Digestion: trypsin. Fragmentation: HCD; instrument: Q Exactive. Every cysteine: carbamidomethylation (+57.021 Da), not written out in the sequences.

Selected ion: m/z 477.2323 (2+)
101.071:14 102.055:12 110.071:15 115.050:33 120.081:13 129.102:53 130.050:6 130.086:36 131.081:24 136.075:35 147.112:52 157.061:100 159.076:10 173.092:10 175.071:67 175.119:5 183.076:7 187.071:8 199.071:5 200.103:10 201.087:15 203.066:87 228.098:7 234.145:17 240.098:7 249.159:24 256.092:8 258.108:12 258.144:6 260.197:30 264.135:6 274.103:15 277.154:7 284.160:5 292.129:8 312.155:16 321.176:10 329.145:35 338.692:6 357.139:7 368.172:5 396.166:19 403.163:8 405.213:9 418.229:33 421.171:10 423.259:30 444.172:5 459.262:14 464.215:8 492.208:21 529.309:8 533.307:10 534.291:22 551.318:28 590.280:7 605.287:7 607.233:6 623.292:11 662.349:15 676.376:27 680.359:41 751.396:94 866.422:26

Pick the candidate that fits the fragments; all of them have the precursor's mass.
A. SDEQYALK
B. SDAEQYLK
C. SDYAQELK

Choice B (SDAEQYLK).

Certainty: 99%
What each peak is: immonium Q 101.071, immonium E 102.055, y1-H2O 129.102, y1-NH3 130.086, immonium Y 136.075, y1 147.112, internal-DA-CO 159.076, internal-AE-CO 173.092, a2 175.071, internal-AE-H2O 183.076, internal-DA 187.071, internal-AE 201.087, b2 203.066, internal-EQ-H2O 240.098, internal-YL-CO 249.159, b3-H2O 256.092, internal-EQ 258.108, y2 260.197, internal-QY-CO 264.135, b3 274.103, internal-YL 277.154, internal-QY 292.129, internal-AEQ 329.145, internal-EQY-H2O 403.163, internal-QYL 405.213, internal-EQY 421.171, y3 423.259, internal-DAEQ 444.172, internal-AEQY 492.208, y4-H2O 533.307, y4-NH3 534.291, y4 551.318, y5-H2O 662.349, y5 680.359, y6 751.396, y7 866.422